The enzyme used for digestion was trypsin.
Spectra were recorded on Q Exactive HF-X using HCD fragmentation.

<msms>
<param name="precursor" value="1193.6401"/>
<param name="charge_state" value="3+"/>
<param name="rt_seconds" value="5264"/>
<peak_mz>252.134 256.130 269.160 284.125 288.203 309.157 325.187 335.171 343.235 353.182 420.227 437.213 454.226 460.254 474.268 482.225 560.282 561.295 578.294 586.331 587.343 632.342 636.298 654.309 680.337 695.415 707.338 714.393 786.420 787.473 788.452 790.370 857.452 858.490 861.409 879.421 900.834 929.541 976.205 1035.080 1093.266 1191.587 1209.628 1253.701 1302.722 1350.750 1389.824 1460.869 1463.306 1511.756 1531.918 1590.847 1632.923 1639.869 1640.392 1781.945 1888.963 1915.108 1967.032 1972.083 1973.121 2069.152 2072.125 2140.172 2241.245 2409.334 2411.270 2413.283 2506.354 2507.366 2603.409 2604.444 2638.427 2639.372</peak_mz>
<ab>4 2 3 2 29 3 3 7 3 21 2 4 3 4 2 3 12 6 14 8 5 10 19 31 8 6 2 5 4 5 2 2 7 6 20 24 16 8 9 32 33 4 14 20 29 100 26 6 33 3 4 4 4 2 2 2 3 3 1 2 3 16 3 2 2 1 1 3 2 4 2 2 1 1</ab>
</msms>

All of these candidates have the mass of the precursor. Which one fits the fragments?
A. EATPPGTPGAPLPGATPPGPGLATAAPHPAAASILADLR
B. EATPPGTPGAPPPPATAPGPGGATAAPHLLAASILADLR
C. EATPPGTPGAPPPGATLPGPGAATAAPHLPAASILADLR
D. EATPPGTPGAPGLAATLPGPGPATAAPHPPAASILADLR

The peptide is EATPPGTPGAPPPPATAPGPGGATAAPHLLAASILADLR (B). Compare the matched b and y ions: 12 for A, 26 for B, 15 for C and 12 for D.

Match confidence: 99%
Peak assignments: 252.134 -> PPG internal; 256.130 -> PGT internal; 284.125 -> b3-H2O; 288.203 -> y2; 309.157 -> PGPG internal; 353.182 -> TPPG internal; 420.227 -> PGAPP internal; 437.213 -> PGPGGA internal; 460.254 -> PPPPA internal; 474.268 -> y4; 587.343 -> y5; 636.298 -> b7-H2O; 654.309 -> b7; 695.415 -> y13++; 787.473 -> y7; 790.370 -> b9-H2O; 858.490 -> y8; 861.409 -> b10-H2O; 879.421 -> b10; 929.541 -> y9; 1035.080 -> y22++; 1093.266 -> y36+++; 1253.701 -> y27++; 1350.750 -> y29++; 1389.824 -> y13; 1460.869 -> y14; 1463.306 -> y32++; 1531.918 -> y15; 1590.847 -> y35++; 1632.923 -> y16; 1915.108 -> y20; 1972.083 -> y21; 2069.152 -> y22; 2140.172 -> y23; 2241.245 -> y24; 2409.334 -> y26; 2506.354 -> y27; 2507.366 -> y27 isotope; 2603.409 -> y28